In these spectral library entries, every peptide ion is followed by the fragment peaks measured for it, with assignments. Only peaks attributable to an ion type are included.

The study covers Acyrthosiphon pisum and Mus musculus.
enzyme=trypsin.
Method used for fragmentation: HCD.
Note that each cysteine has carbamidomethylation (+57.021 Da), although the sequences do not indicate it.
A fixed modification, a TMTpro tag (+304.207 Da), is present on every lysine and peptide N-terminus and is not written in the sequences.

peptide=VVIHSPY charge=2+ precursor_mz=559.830
110.071[100] [immonium H]
616.435[95] [b3]
503.351[74] [b2]
279.134[55] [y2]
404.283[34] [b1]
753.494[12] [b4]
225.098[11] [int(HS)]
157.097[11] [int(SP-CO)]
588.441[10] [a3]
377.251[10] [b4²⁺]
485.215[9] [y4-H2O]
185.092[9] [int(SP)]
376.288[8] [a1]
725.499[8] [a4]
305.215[7] [tag ion]
550.825[7] [p-H2O²⁺]
420.767[7] [b5²⁺]
366.166[6] [y3]
136.076[6] [immonium Y]
840.526[4] [b5]
475.357[4] [a2]
812.531[3] [a5]
182.081[3] [y1]
251.150[3] [int(IH)]
411.762[3] [b5-H2O²⁺]
469.293[2] [b6²⁺]
197.103[2] [int(HS-CO)]
338.183[2] [int(IHS)]
322.151[1] [int(HSP)]
822.517[1] [b5-H2O]
503.227[1] [y4]
223.156[1] [int(IH-CO)]
207.088[1] [int(HS-H2O)]
598.298[1] [y5-H2O]
697.366[1] [y6-H2O]
167.082[1] [int(SP-H2O)]
350.219[1] [int(VIH)]
ID confidence: 98%

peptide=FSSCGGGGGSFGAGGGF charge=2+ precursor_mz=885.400
120.081[100] [immonium F]
1158.518[36] [b10]
223.108[35] [y2]
305.215[34] [tag ion]
166.086[34] [y1]
1140.506[33] [b10-H2O]
900.421[32] [b6]
452.283[29] [b1]
957.441[26] [b7]
1014.466[26] [b8]
786.380[24] [b4]
539.315[18] [b2]
843.400[18] [b5]
626.347[16] [b3]
1130.523[14] [a10]
280.129[13] [y3]
1362.603[12] [b12]
337.151[12] [y4]
ID confidence: 99%

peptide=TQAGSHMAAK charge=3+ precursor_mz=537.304
110.071[100] [immonium H]
749.411[61] [b5]
593.395[46] [y3]
724.435[28] [y4]
443.739[27] [b6²⁺]
522.357[26] [y2]
662.380[23] [b4]
731.401[20] [b5-H2O]
451.320[20] [y1]
721.417[13] [a5]
434.734[13] [b6-H2O²⁺]
534.321[10] [b2]
605.358[9] [b3]
509.259[7] [b7²⁺]
305.215[6] [tag ion]
544.778[6] [b8²⁺]
406.263[6] [b1]
886.471[5] [b6]
197.104[4] [int(SH-CO)]
861.494[4] [y5]
269.107[3] [int(HM)]
225.098[3] [int(SH)]
858.475[2] [a6]
1017.511[2] [b7]
1088.552[2] [b8]
ID confidence: 99%